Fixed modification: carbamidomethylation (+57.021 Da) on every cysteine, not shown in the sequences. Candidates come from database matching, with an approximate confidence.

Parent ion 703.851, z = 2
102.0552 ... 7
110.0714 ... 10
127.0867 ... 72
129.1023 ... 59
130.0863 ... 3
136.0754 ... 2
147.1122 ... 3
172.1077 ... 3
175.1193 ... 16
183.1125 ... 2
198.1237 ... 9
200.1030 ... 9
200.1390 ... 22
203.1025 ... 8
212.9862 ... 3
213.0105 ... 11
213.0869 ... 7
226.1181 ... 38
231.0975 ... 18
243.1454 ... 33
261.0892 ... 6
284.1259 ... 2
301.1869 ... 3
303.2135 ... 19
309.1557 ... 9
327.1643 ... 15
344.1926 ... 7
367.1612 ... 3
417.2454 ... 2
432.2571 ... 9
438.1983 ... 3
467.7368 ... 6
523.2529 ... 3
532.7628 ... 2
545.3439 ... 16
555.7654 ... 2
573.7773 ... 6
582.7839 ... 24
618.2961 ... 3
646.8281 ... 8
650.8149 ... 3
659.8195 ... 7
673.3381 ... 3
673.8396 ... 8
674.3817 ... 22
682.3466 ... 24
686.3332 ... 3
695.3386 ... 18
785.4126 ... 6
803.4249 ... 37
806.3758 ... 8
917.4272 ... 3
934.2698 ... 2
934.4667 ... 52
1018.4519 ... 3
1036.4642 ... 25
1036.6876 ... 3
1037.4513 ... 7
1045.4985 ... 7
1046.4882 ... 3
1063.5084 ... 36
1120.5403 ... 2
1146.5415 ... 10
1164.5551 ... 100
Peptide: AK[Carbamyl]TEMEELERK (55%) / [Carbamyl]-AKTEMEELERK (30%) / something unlisted (15%)
The peaks do not settle the modification site.
Annotated peaks, assuming the first:
immonium E: 102.0552
y1-H2O: 129.1023
y1-NH3: 130.0863
y1: 147.1122
int TE-CO: 203.1025
int TE-H2O: 213.0869
b2-NH3: 226.1181
int TE: 231.0975
b2: 243.1454
int EM: 261.0892
y2: 303.2135
b3-NH3: 327.1643
b3: 344.1926
b6²⁺: 367.1612
y3: 432.2571
y7²⁺: 467.7368
y8-H2O²⁺: 523.2529
y4: 545.3439
y9-H2O²⁺: 573.7773
y9²⁺: 582.7839
y10-NH3²⁺: 659.8195
y5: 674.3817
prec-NH3²⁺: 695.3386
y6-H2O: 785.4126
y6: 803.4249
y7: 934.4667
y8-H2O: 1045.4985
y8-NH3: 1046.4882
y8: 1063.5084
y9-H2O: 1146.5415
y9: 1164.5551

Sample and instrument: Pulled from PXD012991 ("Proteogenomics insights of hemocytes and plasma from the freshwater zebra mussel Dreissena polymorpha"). The sample material stems from Dreissena polymorpha. Protein digestion was performed with trypsin. Spectra were acquired on Q Exactive.